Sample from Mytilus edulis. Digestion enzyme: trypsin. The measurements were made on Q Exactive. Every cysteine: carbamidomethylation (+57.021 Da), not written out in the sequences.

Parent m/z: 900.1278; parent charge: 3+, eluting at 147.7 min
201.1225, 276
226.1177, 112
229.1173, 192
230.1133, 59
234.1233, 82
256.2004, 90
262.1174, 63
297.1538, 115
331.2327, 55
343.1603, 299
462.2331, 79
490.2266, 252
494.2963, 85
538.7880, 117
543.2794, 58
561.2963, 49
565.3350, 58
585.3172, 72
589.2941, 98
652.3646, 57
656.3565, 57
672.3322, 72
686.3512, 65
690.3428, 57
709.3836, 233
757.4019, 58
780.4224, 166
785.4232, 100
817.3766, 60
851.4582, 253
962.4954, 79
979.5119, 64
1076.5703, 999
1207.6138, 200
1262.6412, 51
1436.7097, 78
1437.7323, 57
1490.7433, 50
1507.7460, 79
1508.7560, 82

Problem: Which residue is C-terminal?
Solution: Lysine, i.e. K.

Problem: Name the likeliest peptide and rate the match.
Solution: DLNFVTISSTLATQMPQAAGSAYALK
Confidence: 99%

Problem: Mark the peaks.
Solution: 331.2327: y3, 494.2963: y4, 565.3350: y5, 652.3646: y6, 709.3836: y7, 780.4224: y8, 851.4582: y9, 979.5119: y10, 1076.5703: y11, 538.7880: y11^2, 1207.6138: y12, 1436.7097: y14, 1507.7460: y15, 229.1173: b2, 343.1603: b3, 490.2266: b4, 589.2941: b5, 690.3428: b6, 962.4954: y10-17, 672.3322: b6-18, 785.4232: b7-18, 201.1225: a2, 462.2331: a4, 226.1177: internal PQ, 230.1133: internal TQ, 234.1233: internal NF-28, 262.1174: internal NF, 297.1538: internal PQA, 1508.7560: y15+i

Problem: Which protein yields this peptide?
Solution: 2-oxoisovalerate dehydrogenase subunit alpha (MEDL_18244, A0A8S3R720), residues 182 to 207 (shared; other genes: 1).